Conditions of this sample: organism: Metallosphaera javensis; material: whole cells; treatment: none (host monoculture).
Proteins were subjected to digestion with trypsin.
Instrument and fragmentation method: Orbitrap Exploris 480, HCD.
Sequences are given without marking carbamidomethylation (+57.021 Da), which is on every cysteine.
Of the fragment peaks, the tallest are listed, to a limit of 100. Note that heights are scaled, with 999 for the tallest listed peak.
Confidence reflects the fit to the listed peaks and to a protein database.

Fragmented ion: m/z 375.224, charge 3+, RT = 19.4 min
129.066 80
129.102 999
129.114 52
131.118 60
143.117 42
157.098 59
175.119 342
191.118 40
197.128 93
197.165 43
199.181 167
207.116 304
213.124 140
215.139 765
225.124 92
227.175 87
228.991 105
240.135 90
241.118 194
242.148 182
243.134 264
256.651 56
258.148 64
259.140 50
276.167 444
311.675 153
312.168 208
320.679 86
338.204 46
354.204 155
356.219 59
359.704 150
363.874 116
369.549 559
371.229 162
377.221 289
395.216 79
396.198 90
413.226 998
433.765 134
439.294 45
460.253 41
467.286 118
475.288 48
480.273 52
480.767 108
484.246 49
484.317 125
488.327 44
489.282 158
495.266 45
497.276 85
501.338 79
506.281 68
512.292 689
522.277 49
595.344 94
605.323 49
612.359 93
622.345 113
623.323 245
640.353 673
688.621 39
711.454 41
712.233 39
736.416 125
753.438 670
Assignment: KEILQVHTR (99%)
Mods: none; Intensity explained: 76%; Bonds covered: 7 of 8; Observed mass: 1122.650 Da
Peak labels: [(129.114, "R immonium"), (175.119, "y1"), (199.181, "int(IL-28)"), (207.116, "y3^2+"), (215.139, "int(EI-28)"), (225.124, "int(EI-18)"), (227.175, "int(IL)"), (240.135, "b2-18"), (241.118, "b2-17"), (242.148, "int(LQ)"), (243.134, "int(EI)"), (256.651, "y4^2+"), (258.148, "b2"), (259.140, "y2-17"), (276.167, "y2"), (311.675, "y5-18^2+"), (312.168, "y5-17^2+"), (320.679, "y5^2+"), (354.204, "b3-17"), (356.219, "int(EIL)"), (369.549, "prec-17^3+"), (371.229, "b3"), (377.221, "y6^2+"), (395.216, "y3-18"), (396.198, "y3-17"), (413.226, "y3"), (433.765, "y7^2+"), (467.286, "b4-17"), (484.317, "b4"), (489.282, "y8-18^2+"), (495.266, "y4-17"), (512.292, "y4"), (595.344, "b5-17"), (622.345, "y5-18"), (623.323, "y5-17"), (640.353, "y5"), (736.416, "y6-17"), (753.438, "y6")]